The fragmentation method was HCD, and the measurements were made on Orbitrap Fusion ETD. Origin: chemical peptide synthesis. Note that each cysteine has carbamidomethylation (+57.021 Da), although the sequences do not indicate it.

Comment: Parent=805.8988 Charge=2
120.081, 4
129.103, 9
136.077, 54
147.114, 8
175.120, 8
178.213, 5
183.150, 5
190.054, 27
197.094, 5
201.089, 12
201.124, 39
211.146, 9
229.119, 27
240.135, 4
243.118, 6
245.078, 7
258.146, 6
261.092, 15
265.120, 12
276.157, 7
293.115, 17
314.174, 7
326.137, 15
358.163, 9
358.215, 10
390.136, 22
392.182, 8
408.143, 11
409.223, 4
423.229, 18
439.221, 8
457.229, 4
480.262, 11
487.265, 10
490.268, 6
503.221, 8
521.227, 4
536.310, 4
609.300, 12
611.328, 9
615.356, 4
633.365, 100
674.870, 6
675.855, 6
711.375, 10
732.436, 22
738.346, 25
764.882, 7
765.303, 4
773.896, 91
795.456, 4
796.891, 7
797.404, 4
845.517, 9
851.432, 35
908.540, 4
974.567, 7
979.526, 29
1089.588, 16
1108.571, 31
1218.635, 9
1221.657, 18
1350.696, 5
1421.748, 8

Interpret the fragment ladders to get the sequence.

Precursor record: m/z 805.8988 | charge 2+ | neutral mass 1609.783 Da.

y-ion series, C-terminus onward, starting at 19.018 (water plus a proton):
y1 175.120: +156.102 = R
y3 409.223: +234.103 = possibly A + Y, or F + S, or H + P
y4 480.262: +71.039 = A
y5 609.300: +129.038 = E
y6 738.346: +129.046 = E
y7 851.432: +113.086 = L/I
y8 979.526: +128.094 = K
y9 1108.571: +129.045 = E
y10 1221.657: +113.086 = L/I
y11 1350.696: +129.039 = E
y12 1421.748: +71.052 = A
Intact peptide (MH+) less the final y ion: 189.04 = M(+15.99) with the terminal +42.01

The b series is read from the N-terminus and starts from a proton (1.007):
b1 190.054: +189.047 = M(+15.99) with the terminal +42.01
b2 261.092: +71.038 = A
b3 390.136: +129.044 = E
b4 503.221: +113.085 = L/I

Result: [Acetyl]-M[Oxidation]AELEKLEEA<234.103>R, incomplete where a mass is shown. Any L could be I.

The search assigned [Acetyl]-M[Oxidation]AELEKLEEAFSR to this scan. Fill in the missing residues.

- FS: calculated 234.100, observed 234.103
The whole peptide comes to 1609.766 Da, against 1609.783 measured.

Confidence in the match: fairly high
Fragment matches: 120.081 (imm(F)); 175.120 (y1); 190.054 (b1); 197.094 (b2-CH4SO); 261.092 (b2); 314.174 (int AEL); 326.137 (b3-CH4SO); 390.136 (b3); 409.223 (y3); 439.221 (b4-CH4SO); 480.262 (y4); 490.268 (y8++); 503.221 (b4); 609.300 (y5); 611.328 (y10++); 675.855 (y11++); 711.375 (y12++); 738.346 (y6); 773.896 (p-CH4SO++); 796.891 (p-H2O++); 797.404 (p-H2O++ 13C); 851.432 (y7); 979.526 (y8); 1108.571 (y9); 1221.657 (y10); 1350.696 (y11); 1421.748 (y12)